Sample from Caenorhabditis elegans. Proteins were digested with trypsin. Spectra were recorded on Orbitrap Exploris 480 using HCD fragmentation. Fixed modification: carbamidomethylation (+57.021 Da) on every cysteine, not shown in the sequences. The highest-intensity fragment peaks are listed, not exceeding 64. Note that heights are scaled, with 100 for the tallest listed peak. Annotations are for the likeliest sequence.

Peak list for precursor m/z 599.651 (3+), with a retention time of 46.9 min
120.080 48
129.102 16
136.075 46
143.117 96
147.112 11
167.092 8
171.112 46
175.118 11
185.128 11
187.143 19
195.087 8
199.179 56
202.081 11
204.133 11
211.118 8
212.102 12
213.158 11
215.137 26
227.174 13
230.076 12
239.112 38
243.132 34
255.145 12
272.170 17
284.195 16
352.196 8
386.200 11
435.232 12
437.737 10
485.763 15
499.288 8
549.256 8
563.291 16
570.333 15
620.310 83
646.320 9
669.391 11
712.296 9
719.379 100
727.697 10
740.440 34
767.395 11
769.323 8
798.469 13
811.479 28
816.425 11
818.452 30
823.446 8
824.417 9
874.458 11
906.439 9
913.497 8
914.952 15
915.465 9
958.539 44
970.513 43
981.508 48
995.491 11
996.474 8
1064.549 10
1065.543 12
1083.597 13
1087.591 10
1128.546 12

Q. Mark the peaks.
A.
175.12: y(1)
272.17: y(2)
435.23: y(3)
563.29: y(4)
620.31: y(5)
719.38: y(6)
818.45: y(7)
981.51: y(8)
1128.55: y(9)
171.11: b(2)
284.20: b(3)
669.39: b(7)
816.43: b(8)
255.15: y(2)-NH3
1064.55: y(9)-CH4SO
143.12: a(2)
185.13: IA internal
202.08: SN internal
213.16: VI internal
386.20: IASN internal
136.08: immonium Y
1065.54: y(9)-CH4SO iso1

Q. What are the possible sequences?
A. AVIASNIM[Oxidation]YVVGQYPR
How sure: confident
Other possibilities: none

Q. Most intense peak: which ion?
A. The annotation at m/z 719.379 is y(6), which stands for the last 6 residues (VGQYPR), charge 1+.

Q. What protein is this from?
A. Importin N-terminal domain-containing protein (xpo-1, Q23089), residues 548 to 563.

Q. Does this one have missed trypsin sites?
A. No missed cleavages.